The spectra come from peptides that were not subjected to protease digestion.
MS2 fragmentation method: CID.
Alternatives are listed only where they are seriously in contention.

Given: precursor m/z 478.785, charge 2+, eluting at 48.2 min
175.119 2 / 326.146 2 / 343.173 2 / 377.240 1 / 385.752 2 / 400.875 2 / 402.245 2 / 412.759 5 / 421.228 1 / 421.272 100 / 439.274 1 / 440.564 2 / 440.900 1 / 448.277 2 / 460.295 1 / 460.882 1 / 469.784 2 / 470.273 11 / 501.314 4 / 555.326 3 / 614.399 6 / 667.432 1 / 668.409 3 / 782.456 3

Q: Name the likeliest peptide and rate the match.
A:
1) DARIVINR (very strong, 99%)

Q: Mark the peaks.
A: {"y1": 175.12, "y3": 402.25, "y4": 501.31, "y5": 614.40, "y6 2+": 385.75, "y7 2+": 421.27, "b3": 343.17, "b5": 555.33, "b6": 668.41, "b7": 782.46, "y6-NH3 2+": 377.24, "y7-NH3 2+": 412.76, "b3-NH3": 326.15, "precursor-H2O 2+": 469.78, "precursor-NH3 2+": 470.27}

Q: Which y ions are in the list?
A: y1, y3, y4, y5, y6 and y7.

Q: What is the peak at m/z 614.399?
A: Peak m/z 614.399 -> y5: the last 5 residues (IVINR), charge 1+.

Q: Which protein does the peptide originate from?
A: Proteasome subunit alpha type-7 (PSMA7, O14818), residues 79 to 86.

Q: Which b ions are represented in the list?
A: b3, b5, b6 and b7.